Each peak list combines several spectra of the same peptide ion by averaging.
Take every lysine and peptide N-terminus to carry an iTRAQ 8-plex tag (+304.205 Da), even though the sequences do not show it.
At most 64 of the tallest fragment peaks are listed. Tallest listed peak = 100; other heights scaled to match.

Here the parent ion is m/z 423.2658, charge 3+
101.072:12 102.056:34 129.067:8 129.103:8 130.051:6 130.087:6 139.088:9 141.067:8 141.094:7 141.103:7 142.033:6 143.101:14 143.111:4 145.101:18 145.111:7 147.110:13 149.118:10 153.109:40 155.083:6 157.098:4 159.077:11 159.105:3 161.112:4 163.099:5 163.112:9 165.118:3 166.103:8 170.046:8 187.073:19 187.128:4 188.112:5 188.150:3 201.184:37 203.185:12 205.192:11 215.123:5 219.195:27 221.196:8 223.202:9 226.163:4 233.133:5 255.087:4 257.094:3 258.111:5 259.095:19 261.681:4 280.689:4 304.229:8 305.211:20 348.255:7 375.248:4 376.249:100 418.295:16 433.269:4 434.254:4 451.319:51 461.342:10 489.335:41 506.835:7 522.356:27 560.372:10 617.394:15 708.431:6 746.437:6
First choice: AIAGEAK 99%
Elemental formula: C42[13C]14H98N14[15N]2O16
Calculated mass: 1266.7757 Da
Share of listed intensity explained: 42%
Source protein: ATP-dependent zinc metalloprotease FtsH (ftsH, P0AAI3)
Residues: 204-210
Species: Escherichia coli
Explained peaks: 451.319 (y1 +K), 226.163 (y1++), 522.356 (y2 +A), 261.681 (y2++), 376.249 (b1 +A), 489.335 (b2 +I), 560.372 (b3 +A), 617.394 (b4 +G), 746.437 (b5 +E), 348.255 (a1), 461.342 (a2), 258.111 (int AGE), 102.056 (immonium E), 305.211 (cleaved tag)

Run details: Sample from Escherichia coli. The fragments were produced by HCD.